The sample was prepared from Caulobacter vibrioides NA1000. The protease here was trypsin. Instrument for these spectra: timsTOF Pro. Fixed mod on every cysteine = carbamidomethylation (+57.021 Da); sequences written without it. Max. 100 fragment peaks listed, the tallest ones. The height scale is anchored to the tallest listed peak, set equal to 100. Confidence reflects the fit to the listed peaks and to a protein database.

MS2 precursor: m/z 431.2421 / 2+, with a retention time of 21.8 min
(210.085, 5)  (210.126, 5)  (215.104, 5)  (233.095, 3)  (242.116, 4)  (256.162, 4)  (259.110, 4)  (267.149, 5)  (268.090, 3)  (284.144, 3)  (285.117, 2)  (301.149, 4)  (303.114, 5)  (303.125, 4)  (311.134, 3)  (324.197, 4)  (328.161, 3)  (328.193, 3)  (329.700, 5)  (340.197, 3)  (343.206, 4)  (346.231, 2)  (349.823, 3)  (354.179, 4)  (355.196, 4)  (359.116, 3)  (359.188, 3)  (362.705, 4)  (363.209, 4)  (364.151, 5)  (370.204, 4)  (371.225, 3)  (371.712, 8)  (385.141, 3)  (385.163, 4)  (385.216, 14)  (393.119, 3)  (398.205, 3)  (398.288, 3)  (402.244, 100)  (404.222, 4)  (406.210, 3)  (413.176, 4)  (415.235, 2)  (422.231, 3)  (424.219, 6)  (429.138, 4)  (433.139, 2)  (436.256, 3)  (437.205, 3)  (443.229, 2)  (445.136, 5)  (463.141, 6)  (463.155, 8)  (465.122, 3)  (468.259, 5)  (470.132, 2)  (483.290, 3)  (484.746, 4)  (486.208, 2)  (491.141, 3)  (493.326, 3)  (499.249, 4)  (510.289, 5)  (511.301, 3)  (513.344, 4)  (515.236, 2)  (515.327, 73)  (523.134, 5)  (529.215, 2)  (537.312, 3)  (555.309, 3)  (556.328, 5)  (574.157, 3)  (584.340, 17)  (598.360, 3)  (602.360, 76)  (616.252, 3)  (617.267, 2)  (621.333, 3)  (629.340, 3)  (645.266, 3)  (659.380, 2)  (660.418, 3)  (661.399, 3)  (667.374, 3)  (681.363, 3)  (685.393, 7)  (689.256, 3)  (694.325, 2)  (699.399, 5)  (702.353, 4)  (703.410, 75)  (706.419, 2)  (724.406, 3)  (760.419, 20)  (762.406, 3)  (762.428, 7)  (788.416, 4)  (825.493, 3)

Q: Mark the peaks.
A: 402.244 is y4, 515.327 is y5, 602.360 is y6, 703.410 is y7, 328.193 is y3-NH3, 385.216 is y4-NH3, 685.393 is y7-H2O, 343.206 is y7-H2O^2, 371.712 is y8-H2O^2, 499.249 is b6-H2O, 359.188 is GTSL internal, 371.225 is SLGI internal

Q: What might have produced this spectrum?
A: TGTSLGIGR
Confidence: confident